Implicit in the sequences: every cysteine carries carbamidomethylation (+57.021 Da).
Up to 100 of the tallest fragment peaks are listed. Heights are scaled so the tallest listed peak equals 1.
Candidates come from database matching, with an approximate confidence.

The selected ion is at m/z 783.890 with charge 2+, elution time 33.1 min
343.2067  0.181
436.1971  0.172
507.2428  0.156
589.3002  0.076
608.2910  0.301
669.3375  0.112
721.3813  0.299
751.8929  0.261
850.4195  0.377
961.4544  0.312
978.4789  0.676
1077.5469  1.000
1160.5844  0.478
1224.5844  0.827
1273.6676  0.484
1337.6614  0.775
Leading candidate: TQIM[+15.9949]VQELTADSSK, 99%
Formula: C64H111N17O26S
Intensity explained: 95%
Cleavages seen: 8 of 13
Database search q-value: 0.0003
Observed mass: 1565.765 Da
Stretches of unproven order: T1-Q2, A10-K14
Fragment annotation: 507.2428 (y5); 589.3002 (b5); 608.2910 (y6); 669.3375 (y12^2+); 721.3813 (y7); 751.8929 (precursor-CH4SO^2+); 850.4195 (y8); 961.4544 (y9-NH3); 978.4789 (y9); 1077.5469 (y10); 1160.5844 (y11-CH4SO); 1224.5844 (y11); 1273.6676 (y12-CH4SO); 1337.6614 (y12)

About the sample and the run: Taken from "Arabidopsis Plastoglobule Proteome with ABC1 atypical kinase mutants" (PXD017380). Sample organism: Arabidopsis thaliana. Conditions of this sample: strain: Col-0; time: 2.5 weeks growth; medium: soil, 16 hour photoperiod. Protein cleavage by trypsin. Recorded on Q Exactive.